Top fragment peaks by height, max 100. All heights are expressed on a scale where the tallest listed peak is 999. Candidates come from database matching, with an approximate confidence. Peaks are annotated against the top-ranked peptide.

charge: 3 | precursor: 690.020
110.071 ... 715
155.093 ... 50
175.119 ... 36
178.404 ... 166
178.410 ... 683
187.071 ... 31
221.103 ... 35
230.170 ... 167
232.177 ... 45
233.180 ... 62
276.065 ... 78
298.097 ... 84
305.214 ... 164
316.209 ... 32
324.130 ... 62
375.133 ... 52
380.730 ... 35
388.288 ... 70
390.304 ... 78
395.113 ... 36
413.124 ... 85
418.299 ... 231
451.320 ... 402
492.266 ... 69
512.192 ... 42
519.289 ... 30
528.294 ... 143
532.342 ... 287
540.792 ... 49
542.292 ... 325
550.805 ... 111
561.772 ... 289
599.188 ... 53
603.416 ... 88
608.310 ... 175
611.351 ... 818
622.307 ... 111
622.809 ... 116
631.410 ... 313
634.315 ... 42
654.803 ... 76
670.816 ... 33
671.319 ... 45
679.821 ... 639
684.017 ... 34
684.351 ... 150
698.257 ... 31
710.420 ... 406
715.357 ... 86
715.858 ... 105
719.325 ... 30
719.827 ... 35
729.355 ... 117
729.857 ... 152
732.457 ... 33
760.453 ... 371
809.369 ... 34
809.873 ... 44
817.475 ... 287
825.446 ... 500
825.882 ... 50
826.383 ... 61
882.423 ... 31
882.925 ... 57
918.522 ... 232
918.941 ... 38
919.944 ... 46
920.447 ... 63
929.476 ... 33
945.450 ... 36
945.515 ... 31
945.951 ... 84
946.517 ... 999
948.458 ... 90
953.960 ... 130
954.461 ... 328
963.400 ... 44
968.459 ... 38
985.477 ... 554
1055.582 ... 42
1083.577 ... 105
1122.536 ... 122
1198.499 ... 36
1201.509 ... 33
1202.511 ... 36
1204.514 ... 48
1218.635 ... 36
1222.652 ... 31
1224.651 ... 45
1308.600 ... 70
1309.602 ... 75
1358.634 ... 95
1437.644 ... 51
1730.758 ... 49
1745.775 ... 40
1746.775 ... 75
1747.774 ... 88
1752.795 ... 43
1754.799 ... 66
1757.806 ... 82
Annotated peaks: y1 (451.32); y2 (611.35); y3 (710.42); y4 (825.45); y5 (985.48); y6 (1122.54); y6^2 (561.77); y8 (1308.60); y8^2 (654.80); y9 (1437.64); y9^2 (719.33); y11^2 (825.88); b1 (418.30); b2 (532.34); b3 (631.41); b4 (760.45); b5 (817.48); b6 (946.52); b7 (1083.58); b7^2 (542.29); b8^2 (622.31); b9 (1358.63); b9^2 (679.82); b10^2 (729.36); b11^2 (809.37); y5-17 (968.46); b9-18^2 (670.82); a1 (390.30); a3 (603.42); a4 (732.46); a6 (918.52); a7 (1055.58); p-18^3 (684.02); p-17^3 (684.35); int. EG (187.07); int. C[Carbamidomethyl]D (276.07); int. HC[Carbamidomethyl] (298.10); int. GEH (324.13); int. C[Carbamidomethyl]DV (375.13); int. HC[Carbamidomethyl]D (413.12); int. HC[Carbamidomethyl]DV (512.19); imm(H) (110.07); whole tag (305.21); b8^2 M+1 (622.81); b9-18^2 M+1 (671.32); y9^2 M+1 (719.83); b10^2 M+1 (729.86); b11^2 M+1 (809.87); y11^2 M+1 (826.38); y8 M+1 (1309.60)
Suggested sequence: [TMTpro]-LNVEGEHC[Carbamidomethyl]DVC[Carbamidomethyl]K[TMTpro] (confidence 0.99)
Mods: a TMTpro tag on the N-terminus, carbamidomethylation on C8, carbamidomethylation on C11 and a TMTpro tag on K12; Elemental formula: C74[13C]14H144N20[15N]4O28S2; Monoisotopic mass: 2067.0374 Da; Bond coverage: 11 of 11; Species: Homo sapiens; Observed mass: 2067.038 Da; Order taken from the database: none

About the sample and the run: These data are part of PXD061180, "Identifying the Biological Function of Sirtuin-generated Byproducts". The biological source of the sample is Homo sapiens. Sample details: strain: HCT116; material: cell lysate; extract: soluble fraction after 48-58 °C heat gradient; multiplexed treatments: water control, O-acetyl-ADP-ribose, ADP-ribose, nicotinamide, NAD, AMP (1 mM each). Cleavage enzyme: trypsin. The spectra come from Orbitrap Fusion Lumos, and fragmentation was by HCD.